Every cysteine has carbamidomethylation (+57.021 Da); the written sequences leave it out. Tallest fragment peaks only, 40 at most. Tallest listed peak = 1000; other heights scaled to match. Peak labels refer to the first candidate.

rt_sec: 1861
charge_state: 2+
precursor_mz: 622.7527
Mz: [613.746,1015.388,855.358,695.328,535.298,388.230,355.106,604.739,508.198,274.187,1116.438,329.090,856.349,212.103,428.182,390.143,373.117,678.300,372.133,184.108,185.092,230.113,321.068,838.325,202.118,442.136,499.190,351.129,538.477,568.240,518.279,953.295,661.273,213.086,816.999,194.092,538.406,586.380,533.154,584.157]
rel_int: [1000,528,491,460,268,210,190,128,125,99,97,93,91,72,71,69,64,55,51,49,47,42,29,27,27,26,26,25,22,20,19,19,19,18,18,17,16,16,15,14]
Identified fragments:
y2: 274.187
y3: 388.230
y4: 535.298
y5: 695.328
y6: 855.358
y6^2+: 428.182
y7: 1015.388
y7^2+: 508.198
y8: 1116.438
b2: 230.113
b3: 390.143
y5-NH3: 678.300
y6-NH3: 838.325
b2-H2O: 212.103
b2-NH3: 213.086
b3-H2O: 372.133
b3-NH3: 373.117
a2: 202.118
precursor-H2O^2+: 613.746
internal CC: 321.068
Possible peptides: {"QTCCCFNVR": 0.99}
Formula: C48H77N17O16S3; Monoisotopic mass: 1243.4896 Da; Precursor error: +1.0 ppm; Backbone bonds with an ion: 7 of 8; Organism: Homo sapiens; Precursor neutral mass: 1243.491 Da

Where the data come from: Sample from Homo sapiens. The sample: material: exosomes (extracellular vesicles) from AML blasts; clinical group: acute myeloid leukemia; method: LC-MS/MS, Q Exactive. Digest: trypsin. The peptide ions were fragmented by HCD.